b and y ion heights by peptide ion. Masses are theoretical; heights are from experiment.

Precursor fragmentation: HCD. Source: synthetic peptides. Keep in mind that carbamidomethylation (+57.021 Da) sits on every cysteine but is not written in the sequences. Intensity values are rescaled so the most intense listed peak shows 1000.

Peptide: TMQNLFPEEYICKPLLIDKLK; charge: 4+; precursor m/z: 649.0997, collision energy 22
[147.11,10] (y1)
[233.10,140] (b2)
[260.20,6] (y2)
[308.71,12] (y5^2)
[361.15,42] (b3)
[365.25,7] (y6^2)
[388.29,12] (y3)
[447.62,13] (y11^3)
[470.32,12] (y8^2)
[475.20,61] (b4)
[501.97,38] (y12^3)
[534.36,7] (y9^2)
[544.98,27] (y13^3)
[588.28,444] (b5)
[614.38,102] (y10^2)
[616.40,39] (y5)
[620.35,1000] (y15^3)
[669.37,275] (y16^3)
[670.92,92] (y11^2)
[707.07,26] (y17^3)
[729.49,15] (y6)
[735.35,172] (b6)
[745.08,53] (y18^3)
[752.45,131] (y12^2)
[787.77,243] (y19^3)
[816.97,117] (y13^2)
[831.45,34] (y20^3)
[881.49,60] (y14^2)
[930.02,559] (y15^2)
[932.95,8] (b15^2)
[939.62,14] (y8)
[961.44,11] (b8)
[1003.56,30] (y16^2)
[1060.10,7] (y17^2)
[1090.49,16] (b9)
[1253.55,5] (b10)

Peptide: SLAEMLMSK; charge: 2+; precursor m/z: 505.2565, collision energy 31
[147.11,33] (y1)
[201.12,421] (b2)
[234.14,137] (y2)
[272.16,66] (b3)
[305.16,3] (y5^2)
[365.19,203] (y3)
[401.20,21] (b4)
[405.20,2] (y7^2)
[461.74,7] (y8^2)
[478.27,118] (y4)
[532.24,21] (b5)
[609.31,223] (y5)
[738.35,231] (y6)
[809.39,1000] (y7)
[922.47,14] (y8)

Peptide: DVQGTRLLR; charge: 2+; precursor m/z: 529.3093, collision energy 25
[175.12,221] (y1)
[215.10,58] (b2)
[343.16,17] (b3)
[358.23,11] (y6^2)
[385.71,10] (b7^2)
[401.29,17] (y3)
[422.26,32] (y7^2)
[471.80,1000] (y8^2)
[770.42,15] (b7)
[883.50,189] (b8)

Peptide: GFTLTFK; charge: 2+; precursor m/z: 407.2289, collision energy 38
[147.11,1000] (y1)
[205.10,311] (b2)
[294.18,832] (y2)
[395.23,640] (y3)
[508.31,237] (y4)
[609.36,285] (y5)

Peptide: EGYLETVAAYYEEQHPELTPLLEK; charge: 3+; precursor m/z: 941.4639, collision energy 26
[147.11,36] (y1)
[187.07,65] (b2)
[276.16,81] (y2)
[350.13,313] (b3)
[389.24,49] (y3)
[463.22,100] (b4)
[588.83,28] (y10^2)
[592.26,55] (b5)
[599.38,200] (y5)
[693.31,50] (b6)
[700.42,48] (y6)
[717.39,54] (y12^2)
[781.91,53] (y13^2)
[792.38,46] (b7)
[863.44,217] (y14^2)
[944.97,352] (y15^2)
[980.49,487] (y16^2)
[1016.01,1000] (y17^2)
[1039.60,385] (y9)
[1065.54,463] (y18^2)
[1116.07,574] (y19^2)
[1176.66,112] (y10)
[1180.59,458] (y20^2)
[1237.13,184] (y21^2)
[1433.76,38] (y12)

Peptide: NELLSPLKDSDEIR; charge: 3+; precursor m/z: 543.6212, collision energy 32
[175.12,90] (y1)
[244.09,366] (b2)
[288.20,200] (y2)
[357.18,205] (b3)
[417.25,111] (y3)
[431.72,127] (y7^2)
[470.26,20] (b4)
[488.26,83] (y8^2)
[532.27,166] (y4)
[536.79,1000] (y9^2)
[557.29,22] (b5)
[580.30,925] (y10^2)
[619.30,174] (y5)
[636.84,442] (y11^2)
[693.39,548] (y12^2)
[734.33,377] (y6)
[757.91,125] (y13^2)
[862.43,239] (y7)
[975.51,74] (y8)
[1072.56,161] (y9)
[1159.60,80] (y10)

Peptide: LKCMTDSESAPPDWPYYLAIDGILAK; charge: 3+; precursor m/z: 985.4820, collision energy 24
[147.11,36] (y1)
[218.15,38] (y2)
[242.19,17] (b2)
[331.23,61] (y3)
[402.22,13] (b3)
[501.34,85] (y5)
[533.26,15] (b4)
[610.77,16] (b11^2)
[616.37,72] (y6)
[620.35,12] (y11^2)
[634.31,14] (b5)
[668.88,353] (y12^2)
[716.81,50] (b13^2)
[729.45,134] (y7)
[749.33,27] (b6)
[761.92,126] (y13^2)
[800.49,243] (y8)
[809.85,157] (b14^2)
[858.37,60] (b15^2)
[867.96,25] (y15^2)
[913.57,178] (y9)
[916.49,1000] (y16^2)
[939.91,51] (b16^2)
[952.00,29] (y17^2)
[965.41,58] (b8)
[1021.44,41] (b17^2)
[1052.44,35] (b9)
[1076.64,139] (y10)
[1077.98,24] (b18^2)
[1123.48,502] (b10)
[1220.53,23] (b11)
[1239.70,93] (y11)
[1336.75,379] (y12)
[1357.13,20] (y24^2)
[1432.61,90] (b13)
[1522.83,18] (y13)
[1618.69,119] (b14)
[1637.86,19] (y14)
[1734.91,36] (y15)
[1831.96,17] (y16)